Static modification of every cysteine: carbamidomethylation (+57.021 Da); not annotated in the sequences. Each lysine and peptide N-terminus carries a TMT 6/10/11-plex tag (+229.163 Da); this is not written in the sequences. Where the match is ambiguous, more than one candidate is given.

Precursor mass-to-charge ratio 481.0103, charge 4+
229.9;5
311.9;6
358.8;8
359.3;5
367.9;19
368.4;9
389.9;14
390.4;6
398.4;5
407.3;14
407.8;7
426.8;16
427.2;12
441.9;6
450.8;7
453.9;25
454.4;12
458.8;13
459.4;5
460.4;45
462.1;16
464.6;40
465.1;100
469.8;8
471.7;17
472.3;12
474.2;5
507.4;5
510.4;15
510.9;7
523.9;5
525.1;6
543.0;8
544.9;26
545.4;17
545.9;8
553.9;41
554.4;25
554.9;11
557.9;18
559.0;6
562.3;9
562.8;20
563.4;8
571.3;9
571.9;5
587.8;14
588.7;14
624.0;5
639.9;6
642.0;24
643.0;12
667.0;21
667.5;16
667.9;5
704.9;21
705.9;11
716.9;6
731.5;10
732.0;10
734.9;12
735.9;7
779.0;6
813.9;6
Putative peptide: VITVHQISPEEM(ox)HR
Probability correct: 0.99
Other possibilities: none in contention
Molecular formula: C80[13C]4H138N23[15N]O25S; Monoisotopic mass: 1920.0090 Da; Backbone bonds with an ion: 10 of 13; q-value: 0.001; Source protein: Beta-1,3-galactosyltransferase 1 (B3GALT1, Q9Y5Z6); Observed mass: 1920.012 Da; Order not fixed by the main ion series: V1-T3, H13-R14
Annotated peaks:
229.9;5 = n/a
311.9;6 = y2
358.8;8 = n/a
359.3;5 = n/a
367.9;19 = n/a
368.4;9 = n/a
389.9;14 = b5^2
390.4;6 = n/a
398.4;5 = n/a
407.3;14 = n/a
407.8;7 = n/a
426.8;16 = n/a
427.2;12 = y10^3
441.9;6 = n/a
450.8;7 = y7^2
453.9;25 = n/a
454.4;12 = n/a
458.8;13 = y3
459.4;5 = n/a
460.4;45 = y11^3
462.1;16 = n/a
464.6;40 = n/a
465.1;100 = n/a
469.8;8 = n/a
471.7;17 = n/a
472.3;12 = n/a
474.2;5 = n/a
507.4;5 = y8^2
510.4;15 = b7^2
510.9;7 = n/a
523.9;5 = n/a
525.1;6 = b3-18
543.0;8 = b3
544.9;26 = n/a
545.4;17 = n/a
545.9;8 = n/a
553.9;41 = b8^2
554.4;25 = n/a
554.9;11 = n/a
557.9;18 = n/a
559.0;6 = n/a
562.3;9 = n/a
562.8;20 = n/a
563.4;8 = n/a
571.3;9 = y9^2
571.9;5 = n/a
587.8;14 = y4
588.7;14 = n/a
624.0;5 = n/a
639.9;6 = y10^2
642.0;24 = b4
643.0;12 = b4 isotope
667.0;21 = b10^2
667.5;16 = n/a
667.9;5 = n/a
704.9;21 = n/a
705.9;11 = n/a
716.9;6 = y5
731.5;10 = n/a
732.0;10 = n/a
734.9;12 = n/a
735.9;7 = n/a
779.0;6 = n/a
813.9;6 = y6

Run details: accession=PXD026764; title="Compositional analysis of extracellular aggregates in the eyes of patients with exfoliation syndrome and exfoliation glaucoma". Biological source: Homo sapiens. Capsules decellularized, lysed in SDS, S-trap trypsin digestion, TMT 11-plex labeling, pH 9 reversed-phase step elution by ACN percentage, then low-pH C18 nanoLC on Orbitrap Fusion with MS3 reporter detection. Sample details: material: lens capsule; fraction: 23% acetonitrile elution step. The protease here was trypsin. Acquired on Orbitrap Fusion with CID. MS2 resolution: low (0.5 m/z tolerance).